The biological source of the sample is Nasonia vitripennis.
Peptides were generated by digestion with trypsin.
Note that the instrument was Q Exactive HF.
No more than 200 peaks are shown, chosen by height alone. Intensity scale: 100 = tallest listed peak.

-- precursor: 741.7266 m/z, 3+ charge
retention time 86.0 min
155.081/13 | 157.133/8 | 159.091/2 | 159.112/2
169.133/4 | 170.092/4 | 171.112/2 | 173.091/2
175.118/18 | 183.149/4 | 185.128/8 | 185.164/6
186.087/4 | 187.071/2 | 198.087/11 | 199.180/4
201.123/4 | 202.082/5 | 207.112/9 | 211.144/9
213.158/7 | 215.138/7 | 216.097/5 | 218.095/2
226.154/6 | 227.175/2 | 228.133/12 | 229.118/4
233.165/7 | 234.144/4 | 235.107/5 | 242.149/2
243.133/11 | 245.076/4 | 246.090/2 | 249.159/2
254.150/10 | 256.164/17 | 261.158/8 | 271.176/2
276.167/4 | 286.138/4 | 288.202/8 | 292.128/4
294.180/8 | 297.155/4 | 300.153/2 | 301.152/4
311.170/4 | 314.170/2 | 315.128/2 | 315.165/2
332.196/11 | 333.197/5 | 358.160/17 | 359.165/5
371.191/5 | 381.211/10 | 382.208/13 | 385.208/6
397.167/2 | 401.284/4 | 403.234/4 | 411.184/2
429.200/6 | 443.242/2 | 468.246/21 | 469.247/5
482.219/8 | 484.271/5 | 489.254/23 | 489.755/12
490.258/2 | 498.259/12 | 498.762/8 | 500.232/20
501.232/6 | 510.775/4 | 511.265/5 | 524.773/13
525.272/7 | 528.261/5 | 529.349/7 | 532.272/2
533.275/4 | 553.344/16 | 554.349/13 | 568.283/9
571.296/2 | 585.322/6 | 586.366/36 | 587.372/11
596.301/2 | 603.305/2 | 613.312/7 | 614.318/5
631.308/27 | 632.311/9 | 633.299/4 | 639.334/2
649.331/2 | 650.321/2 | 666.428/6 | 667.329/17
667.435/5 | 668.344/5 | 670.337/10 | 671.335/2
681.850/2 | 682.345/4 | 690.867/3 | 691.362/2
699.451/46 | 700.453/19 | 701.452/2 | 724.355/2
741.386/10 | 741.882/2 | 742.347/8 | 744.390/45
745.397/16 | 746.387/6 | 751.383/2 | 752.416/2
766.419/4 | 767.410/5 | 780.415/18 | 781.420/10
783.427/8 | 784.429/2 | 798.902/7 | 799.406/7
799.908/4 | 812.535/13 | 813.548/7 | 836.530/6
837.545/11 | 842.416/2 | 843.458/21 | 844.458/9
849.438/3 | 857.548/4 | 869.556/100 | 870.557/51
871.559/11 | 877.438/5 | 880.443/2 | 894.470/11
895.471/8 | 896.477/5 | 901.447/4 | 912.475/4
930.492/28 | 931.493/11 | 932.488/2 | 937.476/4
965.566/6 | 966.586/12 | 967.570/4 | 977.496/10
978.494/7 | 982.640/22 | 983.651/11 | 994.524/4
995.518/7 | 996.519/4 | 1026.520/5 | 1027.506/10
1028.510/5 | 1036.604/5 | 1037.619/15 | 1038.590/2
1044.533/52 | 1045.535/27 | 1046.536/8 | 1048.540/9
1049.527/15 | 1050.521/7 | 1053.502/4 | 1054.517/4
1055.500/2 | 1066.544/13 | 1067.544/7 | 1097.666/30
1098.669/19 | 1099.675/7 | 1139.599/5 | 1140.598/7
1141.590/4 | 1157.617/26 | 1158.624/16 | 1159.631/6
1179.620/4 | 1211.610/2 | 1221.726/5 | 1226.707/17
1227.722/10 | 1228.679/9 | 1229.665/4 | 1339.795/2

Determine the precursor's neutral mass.
The value is 2222.158 Da, the product of (m/z − 1.00728) and 3.

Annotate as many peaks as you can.
- 294.180: y2 +FK
- 381.211: y3 +S
- 468.246: y4 +S
- 631.308: y5 +Y
- 744.390: y6 +L
- 843.458: y7 +V
- 930.492: y8 +S
- 1044.533: y9 +N
- 1157.617: y10 +I
- 155.081: b2 +GP
- 254.150: b3 +V
- 382.208: b4 +Q
- 780.415: b8
- 894.470: b9 +N
- 995.518: b10 +T
- 1066.544: b11 +A
- 1179.620: b12 +I
- 912.475: y8-18
- 1026.520: y9-18
- 1027.506: y9-17
- 1139.599: y10-18
- 1140.598: y10-17
- 649.331: b7-18
- 650.321: b7-17
- 877.438: b9-17
- 977.496: b10-18
- 1048.540: b11-18
- 1049.527: b11-17
- 226.154: a3
- 286.138: internal GEV
- 297.155: internal INS-18
- 301.152: internal NSV
- 315.128: internal QGE
- 315.165: internal INS
- 469.247: y4 iso1
- 632.311: y5 iso1
- 745.397: y6 iso1
- 781.420: b8 iso1
- 844.458: y7 iso1
- 895.471: b9 iso1
- 896.477: b9 iso2
- 931.493: y8 iso1
- 978.494: b10-18 iso1
- 996.519: b10 iso1
- 1028.510: y9-17 iso1
- 1045.535: y9 iso1
- 1046.536: y9 iso2
- 1050.521: b11-17 iso1
- 1067.544: b11 iso1
- 1158.624: y10 iso1
- 1159.631: y10 iso2

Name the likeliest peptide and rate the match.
{"GPVQGEVLNTAINSVLYSSFK": "99%"}
Probably co-isolated: AALEDIGIIGQLIR (2+), giving y1 175.118, b3 256.164, y2 288.202, b4 385.208, y3 401.284, b5 500.232, y5 586.366, b7 670.337, y6 699.451, b8 783.427, y7 812.535, y8 869.556, y9 982.640, y10 1097.666, y11 1226.707, y12 1339.795